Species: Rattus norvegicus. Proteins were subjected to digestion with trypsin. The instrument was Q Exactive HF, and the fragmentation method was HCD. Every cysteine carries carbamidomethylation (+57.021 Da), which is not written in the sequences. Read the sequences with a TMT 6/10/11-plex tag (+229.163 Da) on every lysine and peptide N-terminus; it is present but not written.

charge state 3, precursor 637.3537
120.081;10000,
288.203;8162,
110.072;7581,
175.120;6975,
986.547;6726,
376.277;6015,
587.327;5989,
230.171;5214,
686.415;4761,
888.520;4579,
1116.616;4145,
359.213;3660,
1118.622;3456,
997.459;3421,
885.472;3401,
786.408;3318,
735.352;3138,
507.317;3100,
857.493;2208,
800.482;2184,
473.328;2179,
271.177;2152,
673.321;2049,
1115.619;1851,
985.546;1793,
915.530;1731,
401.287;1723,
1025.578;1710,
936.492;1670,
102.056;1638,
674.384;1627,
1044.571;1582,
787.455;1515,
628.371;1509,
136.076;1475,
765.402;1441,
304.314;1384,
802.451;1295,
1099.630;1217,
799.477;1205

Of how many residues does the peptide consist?
Number of residues: 15.

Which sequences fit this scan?
EGPCLVHTITGDLLR
Probability correct: 0.99

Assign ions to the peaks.
imm. E (102.056); imm. H (110.072); y1 (175.120); whole tag (230.171); y2-NH3 (271.177); y2 (288.203); b1 (359.213); y3 (401.287); b4 (673.321); y6 (674.384); b5 (786.408); b6 (885.472); y8 (888.520); y9 (1025.578)

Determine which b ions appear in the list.
b1, b4, b5 and b6.

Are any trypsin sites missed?
No missed sites.

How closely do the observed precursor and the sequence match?
Theoretical m/z 637.3504; mass error +5.2 ppm.

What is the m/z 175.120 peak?
m/z 175.120 is due to y1, that is, the last residue (R), charge 1+.